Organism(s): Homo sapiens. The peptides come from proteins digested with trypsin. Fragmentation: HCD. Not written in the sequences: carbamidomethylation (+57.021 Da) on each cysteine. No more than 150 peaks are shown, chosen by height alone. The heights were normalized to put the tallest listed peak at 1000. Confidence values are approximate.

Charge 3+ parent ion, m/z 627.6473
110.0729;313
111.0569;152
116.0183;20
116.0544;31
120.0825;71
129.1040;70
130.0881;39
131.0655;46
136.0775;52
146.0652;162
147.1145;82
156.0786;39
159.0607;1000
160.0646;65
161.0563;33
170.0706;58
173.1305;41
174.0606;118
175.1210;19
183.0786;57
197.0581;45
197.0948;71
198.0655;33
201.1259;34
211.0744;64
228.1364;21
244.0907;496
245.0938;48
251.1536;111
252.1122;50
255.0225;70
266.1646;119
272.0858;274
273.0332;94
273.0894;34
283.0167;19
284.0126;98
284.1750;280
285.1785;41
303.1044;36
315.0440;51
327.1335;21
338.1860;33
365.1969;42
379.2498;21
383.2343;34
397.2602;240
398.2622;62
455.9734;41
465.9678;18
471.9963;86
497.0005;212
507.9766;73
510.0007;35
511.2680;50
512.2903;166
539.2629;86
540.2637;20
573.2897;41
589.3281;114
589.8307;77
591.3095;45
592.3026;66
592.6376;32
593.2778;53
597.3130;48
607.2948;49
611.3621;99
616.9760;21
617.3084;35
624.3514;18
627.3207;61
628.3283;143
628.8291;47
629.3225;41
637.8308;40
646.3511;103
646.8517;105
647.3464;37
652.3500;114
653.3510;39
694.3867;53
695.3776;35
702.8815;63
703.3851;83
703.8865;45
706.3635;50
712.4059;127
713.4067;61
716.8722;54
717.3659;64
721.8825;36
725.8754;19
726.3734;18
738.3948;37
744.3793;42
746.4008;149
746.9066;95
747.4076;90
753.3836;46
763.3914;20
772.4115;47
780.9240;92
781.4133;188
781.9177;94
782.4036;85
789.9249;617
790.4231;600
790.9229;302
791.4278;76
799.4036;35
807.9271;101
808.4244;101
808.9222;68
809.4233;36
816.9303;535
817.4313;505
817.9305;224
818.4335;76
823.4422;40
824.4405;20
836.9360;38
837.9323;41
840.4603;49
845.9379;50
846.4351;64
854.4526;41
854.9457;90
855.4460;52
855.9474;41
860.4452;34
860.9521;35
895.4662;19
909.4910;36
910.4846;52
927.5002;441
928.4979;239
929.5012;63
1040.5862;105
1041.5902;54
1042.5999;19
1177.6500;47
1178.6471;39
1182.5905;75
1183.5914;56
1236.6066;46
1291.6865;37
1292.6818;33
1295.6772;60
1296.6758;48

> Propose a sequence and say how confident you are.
{"[Acetyl]-MESSINHISQTVDIHK": "almost certain"}

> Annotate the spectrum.
789.9249 [y14++], 790.4231 [y14++ M+1], 927.5002 [y8+], 110.0729 [H immonium], 790.9229 [y14++ M+2], 284.1750 [y2+], 397.2602 [y3+], 928.4979 [y8+ M+1], 781.4133 [y14-NH3++], 512.2903 [y4+], 146.0652 [a1+], 746.4008 [y13++], 712.4059 [y6+], 266.1646 [y2-H2O+], 174.0606 [b1+], 589.3281 [y10++], 646.8517 [y11++ M+1], 1040.5862 [y9+], 646.3511 [y11++], 611.3621 [y5+], 746.9066 [y13++ M+1], 781.9177 [y14-NH3++ M+1], 780.9240 [y14-H2O++], 747.4076 [y13++ M+2], 703.3851 [y12++ M+1], 147.1145 [y1+], 589.8307 [y10++ M+1], 791.4278 [y14++ M+3], 129.1040 [y1-H2O+], 846.4351 [y15-NH3++ M+1], 702.8815 [y12++], 929.5012 [y8+ M+2], 398.2622 [y3+ M+1], 713.4067 [y6+ M+1], 1041.5902 [y9+ M+1], 694.3867 [y6-H2O+], 910.4846 [y8-NH3+], 845.9379 [y15-NH3++], 840.4603 [y7+], 1177.6500 [y10+], 703.8865 [y12++ M+2], 365.1969 [int INH], 285.1785 [y2+ M+1], 854.4526 [y15++], 823.4422 [y7-NH3+], 637.8308 [y11-NH3++], 1178.6471 [y10+ M+1], 130.0881 [y1-NH3+], 1291.6865 [y11+], 303.1044 [b2+], 909.4910 [y8-H2O+], 695.3776 [y6-NH3+], 1292.6818 [y11+ M+1], 338.1860 [int HIS], 379.2498 [y3-H2O+], 824.4405 [y7-NH3+ M+1], 1042.5999 [y9+ M+2]

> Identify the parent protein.
Abl interactor 1 (ABI1, Q8IZP0), residues 86 to 101 (other genes whose proteins hold it: 1).

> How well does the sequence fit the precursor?
With a calculated m/z of 627.6439, the error comes to +5.4 ppm.

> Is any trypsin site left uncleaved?
Missed cleavages: none.